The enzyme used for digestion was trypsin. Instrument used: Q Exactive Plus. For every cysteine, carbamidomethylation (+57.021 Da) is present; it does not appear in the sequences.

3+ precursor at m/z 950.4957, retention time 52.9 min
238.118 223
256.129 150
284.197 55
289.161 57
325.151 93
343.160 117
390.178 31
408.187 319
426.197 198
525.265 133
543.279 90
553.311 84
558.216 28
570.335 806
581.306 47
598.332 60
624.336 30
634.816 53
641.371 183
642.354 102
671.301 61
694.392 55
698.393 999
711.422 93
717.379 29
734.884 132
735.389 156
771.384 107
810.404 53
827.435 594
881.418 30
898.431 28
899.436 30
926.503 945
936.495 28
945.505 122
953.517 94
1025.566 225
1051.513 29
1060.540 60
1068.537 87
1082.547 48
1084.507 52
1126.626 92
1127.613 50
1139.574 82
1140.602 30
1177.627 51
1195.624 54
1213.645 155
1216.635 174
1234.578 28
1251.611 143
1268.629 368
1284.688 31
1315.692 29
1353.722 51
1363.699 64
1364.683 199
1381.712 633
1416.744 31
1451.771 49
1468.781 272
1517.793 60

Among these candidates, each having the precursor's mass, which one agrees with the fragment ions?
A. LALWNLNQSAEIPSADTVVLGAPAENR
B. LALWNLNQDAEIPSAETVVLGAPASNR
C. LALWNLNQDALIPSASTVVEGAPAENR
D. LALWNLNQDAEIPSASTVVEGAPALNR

The answer is LALWNLNQDAEIPSASTVVEGAPALNR, option D. Matched fragment ions of the b and y series: 9 for A, 12 for B, 6 for C and 19 for D.

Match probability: 99%
Marked peaks:
* 698.393 = y7
* 926.503 = y9
* 570.335 = y5
* 1381.712 = b12
* 827.435 = y8
* 1268.629 = b11
* 1468.781 = y15
* 1025.566 = y10
* 238.118 = internal PSA-H2O
* 1364.683 = b12-NH3
* 641.371 = y6
* 735.389 = y15++ M+1
* 1213.645 = y12
* 256.129 = internal PSA
* 1251.611 = b11-NH3
* 734.884 = y15++
* 343.160 = internal PSAS
* 953.517 = b8
* 711.422 = b6
* 1126.626 = y11
* 543.279 = internal PSASTV
* 1068.537 = b9
* 553.311 = y5-NH3
* 1139.574 = b10
* 1363.699 = b12-H2O
* 598.332 = b5
* 289.161 = y2
* 694.392 = b6-NH3
* 1195.624 = y12-H2O
* 810.404 = y8-NH3
* 1353.722 = y14-H2O
* 1451.771 = y15-NH3
* 581.306 = b5-NH3
* 1284.688 = y13
* 624.336 = y6-NH3
* 1051.513 = b9-NH3
* 936.495 = b8-NH3